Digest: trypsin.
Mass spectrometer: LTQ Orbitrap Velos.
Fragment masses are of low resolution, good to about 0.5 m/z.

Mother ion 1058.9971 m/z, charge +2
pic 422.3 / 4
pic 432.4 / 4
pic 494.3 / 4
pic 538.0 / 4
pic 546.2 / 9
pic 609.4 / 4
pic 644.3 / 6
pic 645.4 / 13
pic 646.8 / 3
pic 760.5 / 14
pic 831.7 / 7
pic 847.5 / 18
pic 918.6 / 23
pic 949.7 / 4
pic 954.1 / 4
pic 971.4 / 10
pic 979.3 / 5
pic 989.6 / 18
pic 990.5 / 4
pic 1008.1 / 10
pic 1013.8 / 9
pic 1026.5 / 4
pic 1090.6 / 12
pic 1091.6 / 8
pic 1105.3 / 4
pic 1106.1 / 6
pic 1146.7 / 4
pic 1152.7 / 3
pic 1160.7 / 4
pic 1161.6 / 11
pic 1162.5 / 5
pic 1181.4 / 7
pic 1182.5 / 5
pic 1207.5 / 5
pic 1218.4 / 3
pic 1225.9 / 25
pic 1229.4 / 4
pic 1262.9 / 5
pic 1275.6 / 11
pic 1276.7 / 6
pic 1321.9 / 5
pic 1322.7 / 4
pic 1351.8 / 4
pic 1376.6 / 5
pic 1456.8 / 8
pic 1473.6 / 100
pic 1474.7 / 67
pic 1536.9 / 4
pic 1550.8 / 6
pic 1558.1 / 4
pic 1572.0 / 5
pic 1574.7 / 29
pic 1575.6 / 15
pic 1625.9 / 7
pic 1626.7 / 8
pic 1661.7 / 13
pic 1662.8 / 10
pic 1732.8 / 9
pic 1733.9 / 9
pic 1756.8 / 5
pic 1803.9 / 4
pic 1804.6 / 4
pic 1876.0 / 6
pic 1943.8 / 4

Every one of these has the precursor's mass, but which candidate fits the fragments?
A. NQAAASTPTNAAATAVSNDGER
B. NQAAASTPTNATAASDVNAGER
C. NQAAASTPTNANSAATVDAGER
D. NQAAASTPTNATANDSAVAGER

The peptide is NQAAASTPTNATAASDVNAGER (B). Number of matched b and y ions: 14 for A, 20 for B, 15 for C and 16 for D.

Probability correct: 99%
Fragment ions: 432.4 [y4]; 546.2 [y5]; 644.3 [b7]; 645.4 [y6]; 760.5 [y7]; 831.7 [y17^2]; 847.5 [y8]; 918.6 [y9]; 971.4 [y10-18]; 989.6 [y10]; 990.5 [y10+i]; 1090.6 [y11]; 1091.6 [y11+i]; 1161.6 [y12]; 1162.5 [y12+i]; 1275.6 [y13]; 1276.7 [y13+i]; 1376.6 [y14]; 1456.8 [y15-17]; 1473.6 [y15]; 1474.7 [y15+i]; 1572.0 [b17]; 1574.7 [y16]; 1575.6 [y16+i]; 1661.7 [y17]; 1662.8 [y17+i]; 1732.8 [y18]; 1733.9 [y18+i]; 1756.8 [b19]; 1803.9 [y19]